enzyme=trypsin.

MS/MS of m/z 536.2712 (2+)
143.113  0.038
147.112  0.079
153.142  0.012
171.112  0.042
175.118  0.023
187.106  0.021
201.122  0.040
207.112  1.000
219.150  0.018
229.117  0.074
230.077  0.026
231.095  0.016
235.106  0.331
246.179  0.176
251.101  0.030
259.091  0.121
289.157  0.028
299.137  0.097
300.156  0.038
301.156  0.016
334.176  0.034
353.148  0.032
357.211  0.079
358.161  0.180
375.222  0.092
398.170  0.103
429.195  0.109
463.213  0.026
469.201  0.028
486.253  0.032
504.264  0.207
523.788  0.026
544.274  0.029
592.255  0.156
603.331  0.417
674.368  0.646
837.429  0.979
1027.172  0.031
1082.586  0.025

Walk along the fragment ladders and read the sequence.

Precursor at m/z 536.2712 and 2+, hence neutral mass 1070.528 Da.

y ladder, read from the C-terminal end, beginning with water plus a proton (19.018):
y1 147.112: +128.094 = K
y2 246.179: +99.067 = V
y3 375.222: +129.043 = E
y4 504.264: +129.042 = E
y5 603.331: +99.067 = V
y6 674.368: +71.037 = A
y7 837.429: +163.061 = Y
MH+ exceeds the last y ion by 234.11, corresponding to a gap consistent with A + Y, or F + S, or H + P

b series, read from the N-terminus, starting from a proton (1.007):
b2 235.106: +234.099 = a gap consistent with A + Y, or F + S, or H + P
b3 398.170: +163.064 = Y
b4 469.201: +71.031 = A

Result: [gap 234.099]YAVEEVK, incomplete where a mass is shown.

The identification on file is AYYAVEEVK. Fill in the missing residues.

234.099: AY, 234.100 by calculation
Peptide mass: 1070.528 Da (calculated).

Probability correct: 99%
Peak assignments:
* 207.112 = a2
* 837.429 = y7
* 674.368 = y6
* 603.331 = y5
* 235.106 = b2
* 504.264 = y4
* 358.161 = int. VEE
* 246.179 = y2
* 259.091 = int. EE
* 429.195 = int. AVEE
* 398.170 = b3
* 375.222 = y3
* 357.211 = y3-H2O
* 147.112 = y1
* 229.117 = int. VE
* 171.112 = int. AV
* 201.122 = int. VE-CO
* 300.156 = int. AVE
* 334.176 = int. YAV
* 486.253 = y4-H2O
* 469.201 = b4
* 463.213 = int. YAVE
* 231.095 = int. EE-CO